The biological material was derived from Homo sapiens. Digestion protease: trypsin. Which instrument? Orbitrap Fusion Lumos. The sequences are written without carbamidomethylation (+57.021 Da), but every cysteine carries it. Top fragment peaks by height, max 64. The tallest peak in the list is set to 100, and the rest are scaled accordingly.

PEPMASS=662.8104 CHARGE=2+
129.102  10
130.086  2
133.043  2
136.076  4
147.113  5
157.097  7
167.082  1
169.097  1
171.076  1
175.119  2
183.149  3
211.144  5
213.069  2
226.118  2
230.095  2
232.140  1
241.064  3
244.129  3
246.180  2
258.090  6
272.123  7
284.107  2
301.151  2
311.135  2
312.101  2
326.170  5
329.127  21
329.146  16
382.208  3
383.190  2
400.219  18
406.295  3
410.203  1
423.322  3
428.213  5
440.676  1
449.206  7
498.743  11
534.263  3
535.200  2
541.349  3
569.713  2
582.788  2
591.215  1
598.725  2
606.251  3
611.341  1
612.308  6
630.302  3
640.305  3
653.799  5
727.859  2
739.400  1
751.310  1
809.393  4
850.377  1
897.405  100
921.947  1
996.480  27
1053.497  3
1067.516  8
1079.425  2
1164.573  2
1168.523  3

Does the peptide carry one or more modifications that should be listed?
The answer is no.

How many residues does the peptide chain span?
Residues: 11.

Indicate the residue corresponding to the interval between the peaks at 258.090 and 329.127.
The two peaks differ by 71.037; this matches alanine (A), residue mass 71.037.

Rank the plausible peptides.
CPAPCQTTYVK, 90%

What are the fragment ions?
| m/z | ion |
|---|---|
| 147.11 | y1 |
| 246.18 | y2 |
| 611.34 | y5 |
| 739.40 | y6 |
| 996.48 | y8 |
| 498.74 | y8++ |
| 1067.52 | y9 |
| 534.26 | y9++ |
| 1164.57 | y10 |
| 582.79 | y10++ |
| 258.09 | b2 |
| 329.13 | b3 |
| 1079.43 | b9 |
| 129.10 | y1-H2O |
| 130.09 | y1-NH3 |
| 133.04 | a1 |
| 230.10 | a2 |
| 653.80 | prec-H2O++ |
| 751.31 | int. PCQTTY |
| 136.08 | immonium Y |

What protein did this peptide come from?
Protein KPLCE (KPLCE, Q5T750), residues 91 to 101.

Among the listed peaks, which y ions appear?
y1, y2, y5, y6, y8, y9 and y10.